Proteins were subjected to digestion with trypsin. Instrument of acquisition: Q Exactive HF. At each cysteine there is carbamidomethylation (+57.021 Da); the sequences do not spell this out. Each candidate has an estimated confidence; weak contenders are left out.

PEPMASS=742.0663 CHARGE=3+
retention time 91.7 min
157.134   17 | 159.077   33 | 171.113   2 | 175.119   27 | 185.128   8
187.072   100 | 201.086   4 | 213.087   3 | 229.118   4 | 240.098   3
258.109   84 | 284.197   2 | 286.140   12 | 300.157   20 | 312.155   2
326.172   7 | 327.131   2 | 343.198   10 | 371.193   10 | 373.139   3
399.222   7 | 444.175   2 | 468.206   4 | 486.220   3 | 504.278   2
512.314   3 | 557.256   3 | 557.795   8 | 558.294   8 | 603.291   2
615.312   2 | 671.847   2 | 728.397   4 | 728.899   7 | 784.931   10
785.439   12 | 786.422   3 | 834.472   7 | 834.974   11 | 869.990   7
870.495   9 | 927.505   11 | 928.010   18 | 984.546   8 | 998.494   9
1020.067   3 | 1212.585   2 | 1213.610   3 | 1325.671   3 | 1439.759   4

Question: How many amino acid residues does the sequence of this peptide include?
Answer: It has 20 residues.

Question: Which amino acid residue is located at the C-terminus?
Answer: R, that is, arginine.

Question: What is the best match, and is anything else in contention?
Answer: GEALDAVILLDVPREESLER, 99%

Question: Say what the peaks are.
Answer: {"internal AL-CO": 157.134, "a2": 159.077, "internal AV": 171.113, "y1": 175.119, "internal AL": 185.128, "b2": 187.072, "internal EA": 201.086, "internal LD": 229.118, "b3-H2O": 240.098, "b3": 258.109, "internal AVI": 284.197, "internal DAV": 286.140, "internal ALD": 300.157, "internal DVP": 312.155, "a4": 343.198, "b4": 371.193, "internal LDAV": 399.222, "b5-H2O": 468.206, "b5": 486.220, "y4": 504.278, "b6": 557.256, "y9 2+": 557.795, "y9 2+ 13C": 558.294, "y10 2+": 615.312, "y11 2+": 671.847, "y12 2+": 728.397, "y13 2+": 784.931, "y13 2+ 13C": 785.439, "y14 2+": 834.472, "y14 2+ 13C": 834.974, "y15 2+": 869.990, "y15 2+ 13C": 870.495, "y16 2+": 927.505, "y16 2+ 13C": 928.010, "y8-NH3": 998.494, "y10-NH3": 1212.585, "y11-NH3": 1325.671}

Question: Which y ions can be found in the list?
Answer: y1, y4, y9, y10, y11, y12, y13, y14, y15 and y16.

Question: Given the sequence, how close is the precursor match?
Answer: theoretical_mz=742.0655; error=+1.1 ppm.

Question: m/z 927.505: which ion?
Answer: The ion y16 2+ accounts for m/z 927.505: the last 16 residues (DAVILLDVPREESLER), charge 2+.

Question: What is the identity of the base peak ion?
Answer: Ion b2 is the peak at m/z 187.072: the first 2 residues (GE), charge 1+.